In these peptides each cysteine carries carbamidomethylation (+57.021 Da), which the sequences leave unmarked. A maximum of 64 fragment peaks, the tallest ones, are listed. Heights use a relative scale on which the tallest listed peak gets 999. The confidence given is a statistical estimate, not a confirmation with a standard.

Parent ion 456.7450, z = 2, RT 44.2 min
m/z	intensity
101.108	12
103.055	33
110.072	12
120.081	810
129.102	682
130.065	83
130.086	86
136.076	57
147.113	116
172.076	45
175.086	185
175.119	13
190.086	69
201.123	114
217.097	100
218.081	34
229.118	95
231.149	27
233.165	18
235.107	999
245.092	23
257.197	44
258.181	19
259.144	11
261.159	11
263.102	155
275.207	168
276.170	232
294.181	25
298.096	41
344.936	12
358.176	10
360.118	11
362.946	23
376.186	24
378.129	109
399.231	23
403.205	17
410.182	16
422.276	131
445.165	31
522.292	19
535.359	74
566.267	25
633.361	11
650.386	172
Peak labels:
y_1 +K: 147.113
y_2 +K: 275.207
y_3 +F: 422.276
y_4 +I: 535.359
y_5 +D: 650.386
y_6²⁺ +F: 399.231
b_2 +DF: 263.102
b_3 +D: 378.129
y_1-H2O: 129.102
y_1-NH3: 130.086
y_2-H2O: 257.197
y_2-NH3: 258.181
y_5-NH3: 633.361
b_2-H2O: 245.092
b_3-H2O: 360.118
a_2: 235.107
int(DI-CO): 201.123
int(DI): 229.118
int(IF-CO): 233.165
int(IF): 261.159
int(FK): 276.170
int(FDI): 376.186
K immonium: 101.108
F immonium: 120.081
Top candidate: DFDIFKK (almost certain)
Chemical formula: C44H65N9O12; Calculated mass: 911.4753 Da; Error: +0.2 ppm; Matched intensity: 82%; Bond coverage: 6 of 6; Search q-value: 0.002; Protein match: Complement C2 (C2, P21180); Order taken from the database: none

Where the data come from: The sample was obtained from Mus musculus. The sample: strain: CD1; material: plasma; extract: heparin-bound fraction; health: normal pancreas. Protease: trypsin. Mass spectrometer used: Q Exactive.